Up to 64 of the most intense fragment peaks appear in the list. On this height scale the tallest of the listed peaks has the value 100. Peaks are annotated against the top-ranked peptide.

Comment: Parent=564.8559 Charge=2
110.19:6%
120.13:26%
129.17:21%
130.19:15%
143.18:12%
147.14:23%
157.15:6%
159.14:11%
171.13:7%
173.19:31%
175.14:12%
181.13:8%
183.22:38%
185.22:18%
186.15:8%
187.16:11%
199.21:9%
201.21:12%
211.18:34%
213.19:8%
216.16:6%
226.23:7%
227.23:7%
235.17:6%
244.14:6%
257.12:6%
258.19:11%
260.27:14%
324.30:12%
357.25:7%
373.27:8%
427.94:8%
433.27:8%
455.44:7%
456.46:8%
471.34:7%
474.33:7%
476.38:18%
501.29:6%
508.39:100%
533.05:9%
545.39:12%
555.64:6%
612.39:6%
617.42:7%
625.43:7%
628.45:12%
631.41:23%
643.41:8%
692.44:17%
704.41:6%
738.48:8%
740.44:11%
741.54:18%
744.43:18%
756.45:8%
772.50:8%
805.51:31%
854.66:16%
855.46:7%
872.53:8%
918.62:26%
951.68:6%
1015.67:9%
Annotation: 129.17 = y_1-H2O | 147.14 = y_1 | 183.22 = a_2 | 211.18 = b_2 | 260.27 = y_2 | 324.30 = b_3 | 373.27 = y_3 | 474.33 = y_4 | 508.39 = y_9^2+ | 545.39 = y_5 | 692.44 = y_6 | 738.48 = b_7-H2O | 756.45 = b_7 | 805.51 = y_7 | 918.62 = y_8 | 1015.67 = y_9
Sequences that fit:
- LPLLM[Oxidation]ATLLK	80%
- LPLLM[Oxidation]ATILK	20%
Neutral mass: 1127.697 Da

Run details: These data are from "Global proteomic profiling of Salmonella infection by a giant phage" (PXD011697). Sample conditions: organism: Salmonella enterica serovar Typhimurium; material: cells; medium: M9CA medium with glucose. The peptides result from digestion with trypsin. MS instrument: Orbitrap Fusion Lumos. Fragment masses are of low resolution, good to about 0.5 m/z.